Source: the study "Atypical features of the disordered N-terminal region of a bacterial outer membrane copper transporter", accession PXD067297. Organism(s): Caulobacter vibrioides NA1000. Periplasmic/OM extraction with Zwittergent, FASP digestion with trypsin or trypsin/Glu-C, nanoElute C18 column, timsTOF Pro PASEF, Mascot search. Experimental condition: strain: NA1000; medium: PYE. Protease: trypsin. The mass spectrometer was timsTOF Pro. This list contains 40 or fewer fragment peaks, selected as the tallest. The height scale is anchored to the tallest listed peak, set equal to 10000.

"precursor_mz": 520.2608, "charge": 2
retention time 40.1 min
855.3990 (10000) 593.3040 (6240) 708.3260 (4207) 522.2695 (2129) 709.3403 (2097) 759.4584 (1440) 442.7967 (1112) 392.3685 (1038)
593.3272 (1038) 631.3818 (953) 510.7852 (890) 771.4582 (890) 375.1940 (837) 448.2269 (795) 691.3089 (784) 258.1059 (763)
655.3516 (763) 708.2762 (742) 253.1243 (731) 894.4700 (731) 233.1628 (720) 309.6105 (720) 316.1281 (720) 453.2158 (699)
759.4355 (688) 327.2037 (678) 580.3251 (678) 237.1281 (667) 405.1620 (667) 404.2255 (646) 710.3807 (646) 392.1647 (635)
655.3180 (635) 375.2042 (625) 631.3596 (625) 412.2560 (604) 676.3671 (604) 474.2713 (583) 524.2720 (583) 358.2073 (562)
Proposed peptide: ALFDAFAER
Match confidence: 0.99
Runners-up: none
Elemental formula: C48H70N12O14
Theoretical neutral mass: 1038.5134 Da
Neutral mass: 1038.507 Da
Peptide ends: one end was not made by the enzyme
Residues the ladder does not order: A1-L2, A7-R9
Explained peaks: 253.1243 y4-NH3^2; 375.1940 y3; 522.2695 y4; 593.3040 y5; 691.3089 y6-NH3; 708.3260 y6; 855.3990 y7